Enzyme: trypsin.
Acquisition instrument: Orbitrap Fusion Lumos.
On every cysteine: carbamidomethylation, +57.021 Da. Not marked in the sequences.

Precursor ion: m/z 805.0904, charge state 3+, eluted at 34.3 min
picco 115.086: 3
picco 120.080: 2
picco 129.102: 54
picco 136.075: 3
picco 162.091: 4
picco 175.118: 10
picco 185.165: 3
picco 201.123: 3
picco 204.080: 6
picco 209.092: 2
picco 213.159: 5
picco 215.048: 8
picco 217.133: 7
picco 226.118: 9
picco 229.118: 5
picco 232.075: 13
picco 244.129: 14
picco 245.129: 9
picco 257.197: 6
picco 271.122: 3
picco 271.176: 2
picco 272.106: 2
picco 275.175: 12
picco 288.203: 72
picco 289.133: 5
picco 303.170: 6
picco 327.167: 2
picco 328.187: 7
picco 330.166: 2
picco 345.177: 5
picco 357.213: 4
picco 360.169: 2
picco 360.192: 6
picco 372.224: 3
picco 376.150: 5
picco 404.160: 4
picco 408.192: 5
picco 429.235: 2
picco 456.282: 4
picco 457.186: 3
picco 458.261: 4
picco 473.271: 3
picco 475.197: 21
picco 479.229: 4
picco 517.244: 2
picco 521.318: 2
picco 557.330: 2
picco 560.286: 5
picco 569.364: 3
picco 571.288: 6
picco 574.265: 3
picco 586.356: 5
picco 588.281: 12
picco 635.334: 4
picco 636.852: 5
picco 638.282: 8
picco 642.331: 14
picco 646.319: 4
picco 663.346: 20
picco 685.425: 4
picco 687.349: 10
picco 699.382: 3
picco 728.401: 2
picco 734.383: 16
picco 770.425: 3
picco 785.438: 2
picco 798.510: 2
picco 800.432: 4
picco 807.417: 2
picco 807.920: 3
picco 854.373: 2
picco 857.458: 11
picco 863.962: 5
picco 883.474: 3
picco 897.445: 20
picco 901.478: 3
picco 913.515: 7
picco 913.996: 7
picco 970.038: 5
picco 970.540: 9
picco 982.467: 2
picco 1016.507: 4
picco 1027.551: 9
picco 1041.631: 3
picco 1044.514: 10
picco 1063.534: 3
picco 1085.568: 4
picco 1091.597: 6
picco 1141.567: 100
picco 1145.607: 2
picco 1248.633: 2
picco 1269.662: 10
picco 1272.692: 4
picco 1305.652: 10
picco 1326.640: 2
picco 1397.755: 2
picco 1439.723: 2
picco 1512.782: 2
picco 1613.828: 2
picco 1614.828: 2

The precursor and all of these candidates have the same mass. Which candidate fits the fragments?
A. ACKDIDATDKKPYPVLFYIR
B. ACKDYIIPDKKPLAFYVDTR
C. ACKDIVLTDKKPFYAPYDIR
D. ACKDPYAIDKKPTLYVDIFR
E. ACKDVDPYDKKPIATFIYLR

The answer is C, ACKDIVLTDKKPFYAPYDIR.

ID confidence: firm, 99%
Fragment matches:
ion	m/z
y1	175.118
y2	288.203
y5	663.346
y6	734.383
y7	897.445
y8	1044.514
y9	1141.567
y9^2	571.288
y10	1269.662
y10^2	635.334
y11	1397.755
y11^2	699.382
y12	1512.782
y13	1613.828
y13^2	807.417
y14^2	863.962
y16^2	970.038
y17^2	1027.551
y18^2	1091.597
b2	232.075
b3	360.169
b4	475.197
b5	588.281
b6	687.349
b7	800.432
b8	901.478
b9	1016.507
b11	1272.692
b11^2	636.852
b18^2	1063.534
y2-17	271.176
y5-17	646.319
b4-18	457.186
b8-18	883.474
a2	204.080
a5	560.286
int(IV-28)	185.165
int(DI-28)	201.123
int(IV)	213.159
int(PF-28)	217.133
int(DI)	229.118
int(KD)	244.129
int(PF)	245.129
int(KK)	257.197
int(CK)	289.133
int(TDK-18)	327.167
int(DIV)	328.187
int(LTD)	330.166
int(TDK)	345.177
int(KDI)	357.213
int(DKK)	372.224
int(PYD)	376.150
int(CKD)	404.160
int(PFY)	408.192
int(VLTD)	429.235
int(KDIV)	456.282
int(LTDK)	458.261
int(TDKK)	473.271
int(PFYA)	479.229
int(CKDI)	517.244
immonium F	120.080
immonium Y	136.075
y13^2 isotope	807.920
y16^2 isotope	970.540
y13 isotope	1614.828